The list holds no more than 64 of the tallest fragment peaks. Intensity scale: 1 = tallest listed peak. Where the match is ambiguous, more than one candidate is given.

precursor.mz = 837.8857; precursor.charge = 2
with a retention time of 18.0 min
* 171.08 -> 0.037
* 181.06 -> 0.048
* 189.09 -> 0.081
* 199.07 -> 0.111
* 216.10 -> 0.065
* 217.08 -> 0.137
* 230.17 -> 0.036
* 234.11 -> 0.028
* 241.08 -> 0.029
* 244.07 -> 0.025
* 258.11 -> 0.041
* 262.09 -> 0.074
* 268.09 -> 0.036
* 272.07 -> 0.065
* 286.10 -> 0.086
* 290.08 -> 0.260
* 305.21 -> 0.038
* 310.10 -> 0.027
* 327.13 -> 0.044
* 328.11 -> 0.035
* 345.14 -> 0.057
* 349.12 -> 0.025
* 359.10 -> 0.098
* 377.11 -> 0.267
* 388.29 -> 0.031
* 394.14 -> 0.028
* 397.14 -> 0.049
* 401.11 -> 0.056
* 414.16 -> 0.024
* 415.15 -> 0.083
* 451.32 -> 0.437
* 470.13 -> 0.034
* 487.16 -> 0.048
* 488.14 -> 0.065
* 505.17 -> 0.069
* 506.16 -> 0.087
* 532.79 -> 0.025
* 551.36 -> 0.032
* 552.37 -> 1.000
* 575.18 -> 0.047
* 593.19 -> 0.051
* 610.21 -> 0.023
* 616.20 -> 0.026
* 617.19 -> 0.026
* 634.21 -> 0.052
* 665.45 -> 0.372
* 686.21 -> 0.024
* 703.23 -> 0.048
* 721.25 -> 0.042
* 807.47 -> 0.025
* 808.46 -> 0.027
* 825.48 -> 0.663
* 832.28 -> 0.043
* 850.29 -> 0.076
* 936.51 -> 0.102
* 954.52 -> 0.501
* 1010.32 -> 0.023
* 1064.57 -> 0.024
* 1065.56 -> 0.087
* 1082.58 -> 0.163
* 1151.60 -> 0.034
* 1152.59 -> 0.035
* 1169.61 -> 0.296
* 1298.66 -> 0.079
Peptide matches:
1) SEC(cam)ESQEC(cam)ITK(tmtpro)	very high, 99%
Modifications: carbamidomethylation on C3, carbamidomethylation on C8 and a TMTpro tag on K11
Formula: C60[13C]7H112N16[15N]2O27S2
Error: +0.4 ppm
Share of listed intensity explained: 86%
Species: Mus musculus
Order not fixed by the main ion series: S1-E2
Fragment ions:
* 171.08 -> 0.037 "none"
* 181.06 -> 0.048 "none"
* 189.09 -> 0.081 "a2"
* 199.07 -> 0.111 "b2-H2O"
* 216.10 -> 0.065 "internal SQ"
* 217.08 -> 0.137 "b2"
* 230.17 -> 0.036 "none"
* 234.11 -> 0.028 "none"
* 241.08 -> 0.029 "none"
* 244.07 -> 0.025 "none"
* 258.11 -> 0.041 "internal QE"
* 262.09 -> 0.074 "internal EC(cam)-CO"
* 268.09 -> 0.036 "none"
* 272.07 -> 0.065 "internal EC(cam)-H2O"
* 286.10 -> 0.086 "none"
* 290.08 -> 0.260 "internal EC(cam)"
* 305.21 -> 0.038 "whole tag"
* 310.10 -> 0.027 "none"
* 327.13 -> 0.044 "internal ESQ-H2O"
* 328.11 -> 0.035 "none"
* 345.14 -> 0.057 "internal ESQ"
* 349.12 -> 0.025 "a3"
* 359.10 -> 0.098 "b3-H2O"
* 377.11 -> 0.267 "b3"
* 388.29 -> 0.031 "none"
* 394.14 -> 0.028 "none"
* 397.14 -> 0.049 "none"
* 401.11 -> 0.056 "none"
* 414.16 -> 0.024 "none"
* 415.15 -> 0.083 "none"
* 451.32 -> 0.437 "y1"
* 470.13 -> 0.034 "none"
* 487.16 -> 0.048 "none"
* 488.14 -> 0.065 "b4-H2O"
* 505.17 -> 0.069 "internal C(cam)ESQ"
* 506.16 -> 0.087 "b4"
* 532.79 -> 0.025 "y6-H2O++"
* 551.36 -> 0.032 "none"
* 552.37 -> 1.000 "y2"
* 575.18 -> 0.047 "b5-H2O"
* 593.19 -> 0.051 "b5"
* 610.21 -> 0.023 "none"
* 616.20 -> 0.026 "none"
* 617.19 -> 0.026 "none"
* 634.21 -> 0.052 "none"
* 665.45 -> 0.372 "y3"
* 686.21 -> 0.024 "none"
* 703.23 -> 0.048 "b6-H2O"
* 721.25 -> 0.042 "b6"
* 807.47 -> 0.025 "y4-H2O"
* 808.46 -> 0.027 "y4-NH3"
* 825.48 -> 0.663 "y4"
* 832.28 -> 0.043 "b7-H2O"
* 850.29 -> 0.076 "b7"
* 936.51 -> 0.102 "y5-H2O"
* 954.52 -> 0.501 "y5"
* 1010.32 -> 0.023 "b8"
* 1064.57 -> 0.024 "y6-H2O"
* 1065.56 -> 0.087 "y6-NH3"
* 1082.58 -> 0.163 "y6"
* 1151.60 -> 0.034 "y7-H2O"
* 1152.59 -> 0.035 "y7-NH3"
* 1169.61 -> 0.296 "y7"
* 1298.66 -> 0.079 "y8"

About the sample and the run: The sample material stems from Mus musculus. Experimental condition: extract: streptavidin-enriched biotinylated proteins; fraction: fraction 1. The protease used was trypsin. MS/MS fragmentation: HCD.